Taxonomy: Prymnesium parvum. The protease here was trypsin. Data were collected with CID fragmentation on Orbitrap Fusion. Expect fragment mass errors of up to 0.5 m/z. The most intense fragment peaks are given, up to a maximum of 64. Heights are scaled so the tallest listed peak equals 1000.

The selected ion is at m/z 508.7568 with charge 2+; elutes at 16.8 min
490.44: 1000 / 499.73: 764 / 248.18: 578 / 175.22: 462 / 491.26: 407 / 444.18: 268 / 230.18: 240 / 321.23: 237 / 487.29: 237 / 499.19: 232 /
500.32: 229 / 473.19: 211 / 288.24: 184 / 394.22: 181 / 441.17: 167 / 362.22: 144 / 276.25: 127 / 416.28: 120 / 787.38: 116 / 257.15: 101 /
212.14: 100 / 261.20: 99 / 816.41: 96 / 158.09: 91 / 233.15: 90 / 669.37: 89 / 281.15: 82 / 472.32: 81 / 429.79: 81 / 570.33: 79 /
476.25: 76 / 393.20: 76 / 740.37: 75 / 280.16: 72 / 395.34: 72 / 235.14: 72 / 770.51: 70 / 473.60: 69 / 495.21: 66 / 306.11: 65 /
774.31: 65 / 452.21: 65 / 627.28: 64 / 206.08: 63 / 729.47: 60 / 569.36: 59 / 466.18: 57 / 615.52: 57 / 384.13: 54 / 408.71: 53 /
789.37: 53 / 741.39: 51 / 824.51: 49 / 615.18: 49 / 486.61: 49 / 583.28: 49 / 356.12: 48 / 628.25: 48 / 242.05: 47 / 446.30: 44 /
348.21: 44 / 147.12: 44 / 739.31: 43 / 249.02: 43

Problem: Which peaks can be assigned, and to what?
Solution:
| m/z | ion |
|---|---|
| 175.22 | y1 |
| 416.28 | y3 |
| 487.29 | y4 |
| 615.52 | y6 |
| 816.41 | y8 |
| 408.71 | y8++ |
| 444.18 | y9++ |
| 158.09 | y1-NH3 |
| 384.13 | b4-H2O |
| 441.17 | b5-H2O |
| 583.28 | b7-H2O |
| 824.51 | b9-H2O |
| 288.24 | y2 or b3 |
| 499.73 | precursor-H2O++ |

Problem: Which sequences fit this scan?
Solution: EASNGAAQLR (secure)

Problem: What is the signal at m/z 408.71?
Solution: At m/z 408.71: y8++, corresponding to the last 8 residues (SNGAAQLR), charge 2+.

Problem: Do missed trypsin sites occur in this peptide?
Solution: Zero.

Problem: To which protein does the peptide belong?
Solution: Uncharacterized protein (AB1Y20_019156, A0AB34JUC1), residues 468 to 477.

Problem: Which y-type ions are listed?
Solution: y1, y3, y4, y6, y8 and y9.